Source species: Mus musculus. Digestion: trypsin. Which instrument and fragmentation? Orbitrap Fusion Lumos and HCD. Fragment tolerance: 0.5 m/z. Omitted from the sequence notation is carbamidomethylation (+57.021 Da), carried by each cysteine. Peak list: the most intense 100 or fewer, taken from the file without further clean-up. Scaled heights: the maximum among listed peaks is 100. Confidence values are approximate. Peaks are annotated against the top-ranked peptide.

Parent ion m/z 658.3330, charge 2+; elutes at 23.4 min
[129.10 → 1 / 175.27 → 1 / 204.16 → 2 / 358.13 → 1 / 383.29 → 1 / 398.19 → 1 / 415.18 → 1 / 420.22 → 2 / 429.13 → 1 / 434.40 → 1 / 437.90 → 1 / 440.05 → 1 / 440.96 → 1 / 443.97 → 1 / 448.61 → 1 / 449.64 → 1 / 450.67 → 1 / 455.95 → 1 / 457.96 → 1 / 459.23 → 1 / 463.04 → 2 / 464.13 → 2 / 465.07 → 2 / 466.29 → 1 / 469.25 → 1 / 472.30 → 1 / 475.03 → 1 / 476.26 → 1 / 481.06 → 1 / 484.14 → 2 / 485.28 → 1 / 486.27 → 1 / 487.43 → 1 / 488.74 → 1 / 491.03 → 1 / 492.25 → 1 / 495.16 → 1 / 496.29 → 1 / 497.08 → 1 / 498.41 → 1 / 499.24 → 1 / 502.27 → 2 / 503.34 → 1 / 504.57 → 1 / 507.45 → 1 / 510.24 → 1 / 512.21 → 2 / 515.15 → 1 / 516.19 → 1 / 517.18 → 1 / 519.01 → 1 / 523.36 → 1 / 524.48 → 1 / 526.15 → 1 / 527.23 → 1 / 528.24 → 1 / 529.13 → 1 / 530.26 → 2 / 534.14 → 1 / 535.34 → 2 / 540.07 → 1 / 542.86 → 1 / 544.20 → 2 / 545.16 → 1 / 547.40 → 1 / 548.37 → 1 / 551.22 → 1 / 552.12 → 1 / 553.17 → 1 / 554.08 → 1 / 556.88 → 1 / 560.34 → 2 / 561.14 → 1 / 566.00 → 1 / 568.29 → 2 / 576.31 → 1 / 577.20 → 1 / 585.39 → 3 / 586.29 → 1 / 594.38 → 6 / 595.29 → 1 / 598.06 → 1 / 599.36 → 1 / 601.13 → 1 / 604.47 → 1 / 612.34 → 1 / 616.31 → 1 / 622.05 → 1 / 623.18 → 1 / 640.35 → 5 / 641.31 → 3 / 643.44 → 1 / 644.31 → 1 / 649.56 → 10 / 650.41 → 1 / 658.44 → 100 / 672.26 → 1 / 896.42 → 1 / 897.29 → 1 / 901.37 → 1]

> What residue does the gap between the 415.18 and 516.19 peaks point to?
The gap comes to 101.01. The residue that fits is threonine (T), residue mass 101.05.

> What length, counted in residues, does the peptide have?
The peptide is 13 residues long.

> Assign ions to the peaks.
204.16 (y2), 420.22 (y4), 535.34 (y5), 672.26 (y6), 901.37 (y8), 566.00 (y11²⁺), 594.38 (y12²⁺), 415.18 (b5), 516.19 (b6), 896.42 (b9), 129.10 (y1-H2O), 398.19 (b5-NH3), 498.41 (b6-H2O), 499.24 (b6-NH3), 649.56 (precursor-H2O²⁺)

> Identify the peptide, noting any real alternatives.
KGASATKHDSEGK
Confidence: 0.99
Other candidates: none found

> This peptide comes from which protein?
Ankycorbin (Rai14, Q9EP71), residues 42 to 54.